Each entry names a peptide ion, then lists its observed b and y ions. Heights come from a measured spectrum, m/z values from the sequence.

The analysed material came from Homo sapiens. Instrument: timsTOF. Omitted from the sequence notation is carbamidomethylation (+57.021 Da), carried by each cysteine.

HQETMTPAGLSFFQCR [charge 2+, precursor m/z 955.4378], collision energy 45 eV
266.125	59	b2
395.167	100	b3
463.208	84	y3
496.215	31	b4
627.255	43	b5
728.303	96	b6
757.345	86	y5
844.377	21	y6
957.461	79	y7
1014.483	65	y8
1066.499	59	b10
1085.520	36	y9
1182.572	31	y10
1283.620	58	y11

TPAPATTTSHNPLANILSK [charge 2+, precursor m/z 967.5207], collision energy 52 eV
539.282	85	b6
574.356	62	y5
640.330	77	b7
855.530	38	y8
965.469	79	b10
969.573	70	y9
1079.512	100	b11
1289.648	50	b13
1395.759	66	y13
1496.807	64	y14
1587.812	43	b16

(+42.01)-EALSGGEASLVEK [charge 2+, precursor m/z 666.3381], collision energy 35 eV
557.257	52	b6
575.340	62	y5
646.377	61	y6
686.299	33	b7
757.336	33	b8
775.420	38	y7
832.441	100	y8

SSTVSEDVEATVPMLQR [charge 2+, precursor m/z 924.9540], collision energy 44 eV
303.178	51	y2
375.187	49	b4
462.219	40	b5
644.355	100	y5
706.289	54	b7
743.423	24	y6
805.357	29	b8
844.471	46	y7
915.508	26	y8
1106.485	29	b11
1258.646	36	y11